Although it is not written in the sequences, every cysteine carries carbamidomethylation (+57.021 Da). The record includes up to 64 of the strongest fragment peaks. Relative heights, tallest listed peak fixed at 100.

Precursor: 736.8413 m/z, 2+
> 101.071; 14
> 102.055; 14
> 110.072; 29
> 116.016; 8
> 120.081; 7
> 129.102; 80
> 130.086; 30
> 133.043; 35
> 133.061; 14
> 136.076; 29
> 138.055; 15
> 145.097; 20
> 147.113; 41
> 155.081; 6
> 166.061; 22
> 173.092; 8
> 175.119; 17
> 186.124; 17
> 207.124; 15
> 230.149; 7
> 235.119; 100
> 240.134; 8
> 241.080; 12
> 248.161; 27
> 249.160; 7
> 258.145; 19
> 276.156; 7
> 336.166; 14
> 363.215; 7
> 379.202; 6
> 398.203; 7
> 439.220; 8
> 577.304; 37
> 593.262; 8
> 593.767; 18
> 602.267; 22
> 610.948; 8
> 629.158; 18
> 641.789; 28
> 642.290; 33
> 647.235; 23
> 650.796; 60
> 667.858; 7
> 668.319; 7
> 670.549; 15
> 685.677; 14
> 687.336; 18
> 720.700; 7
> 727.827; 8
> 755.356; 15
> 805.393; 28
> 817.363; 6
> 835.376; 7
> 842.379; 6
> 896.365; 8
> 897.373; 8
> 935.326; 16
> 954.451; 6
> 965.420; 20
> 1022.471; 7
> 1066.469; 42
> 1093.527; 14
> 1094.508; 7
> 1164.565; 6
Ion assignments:
- 147.113: y(1)+
- 248.161: y(2)+
- 379.202: y(3)+
- 577.304: y(5)+
- 805.393: y(7)+
- 965.420: y(8)+
- 1066.469: y(9)+
- 602.267: y(10)++
- 650.796: y(11)++
- 173.092: b(2)+
- 896.365: b(8)+
- 129.102: y(1)-H2O+
- 130.086: y(1)-NH3+
- 230.149: y(2)-H2O+
- 593.262: y(10)-H2O++
- 593.767: y(10)-NH3++
- 641.789: y(11)-H2O++
- 642.290: y(11)-NH3++
- 155.081: b(2)-H2O+
- 145.097: a(2)+
- 727.827: precursor-H2O++
- 207.124: PH-CO internal
- 235.119: PH internal
- 336.166: PHT internal
- 110.072: H immonium
- 133.043: C(cam) immonium
- 897.373: b(8)+ isotope
Leading candidate: TAPHTCPMPTMTK
Est. probability: 99%
PTMs: only the fixed ones; Elemental formula: C61H101N17O19S3; Precursor error: +4.0 ppm; Explained intensity: 63%; Cleavages seen: 9 of 12; Protein's organism: Homo sapiens; Measured neutral mass: 1471.668 Da

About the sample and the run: The sample analysed here came from Homo sapiens. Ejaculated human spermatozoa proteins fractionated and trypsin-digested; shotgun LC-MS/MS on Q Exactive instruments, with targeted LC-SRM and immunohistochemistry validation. Experimental condition: material: ejaculated spermatozoa. Protein digestion was performed with trypsin. The method of fragmentation was HCD.